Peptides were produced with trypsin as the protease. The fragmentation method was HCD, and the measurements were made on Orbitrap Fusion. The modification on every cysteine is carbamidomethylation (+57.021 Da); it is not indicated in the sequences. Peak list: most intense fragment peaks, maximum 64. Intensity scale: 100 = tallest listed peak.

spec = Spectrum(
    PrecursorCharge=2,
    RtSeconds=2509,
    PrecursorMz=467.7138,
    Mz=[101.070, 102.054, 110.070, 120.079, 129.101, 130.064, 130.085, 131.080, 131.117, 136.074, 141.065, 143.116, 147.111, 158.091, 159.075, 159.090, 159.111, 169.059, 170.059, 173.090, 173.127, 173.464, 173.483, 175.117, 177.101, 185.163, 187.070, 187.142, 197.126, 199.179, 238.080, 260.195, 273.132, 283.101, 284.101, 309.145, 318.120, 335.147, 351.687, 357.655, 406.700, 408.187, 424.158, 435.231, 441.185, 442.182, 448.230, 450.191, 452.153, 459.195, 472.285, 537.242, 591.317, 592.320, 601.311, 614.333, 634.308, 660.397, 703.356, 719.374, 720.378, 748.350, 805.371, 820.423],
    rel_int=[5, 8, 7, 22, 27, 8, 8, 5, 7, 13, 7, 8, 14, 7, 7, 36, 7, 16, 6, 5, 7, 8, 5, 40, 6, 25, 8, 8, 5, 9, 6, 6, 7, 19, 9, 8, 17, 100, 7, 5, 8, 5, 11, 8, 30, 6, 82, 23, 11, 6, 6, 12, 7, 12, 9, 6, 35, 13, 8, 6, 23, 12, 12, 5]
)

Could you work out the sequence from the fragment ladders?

A neutral mass of 933.413 Da follows from the precursor at m/z 467.7138 with charge 2+.

y series, reading in from the C-terminus, initial value water plus a proton (19.018):
y1 175.117: +156.099 = R
y2 335.147: +160.030 = C(+57.02)
y3 448.230: +113.083 = L/I
y4 634.308: +186.078 = W
y5 748.350: +114.042 = N
y6 805.371: +57.021 = G
What remains between the final y ion and the whole peptide (MH+)? 129.05 = E

Matched peptide: EGNWICR. Calculated mass: 933.413 Da. The masses do not tell L from I, so that choice is not read from the ladders.

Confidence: almost certain, 99%
Ion assignments: y1 (175.117), y2 (335.147), y3 (448.230), y4 (634.308), y5 (748.350), y6 (805.371), b2 (187.070), y1-NH3 (158.091), y2-NH3 (318.120), y4-NH3 2+ (309.145), b2-H2O (169.059), b3-H2O (283.101), a1 (102.054), a2 (159.075), precursor-NH3 2+ (459.195), Imm-W (159.090)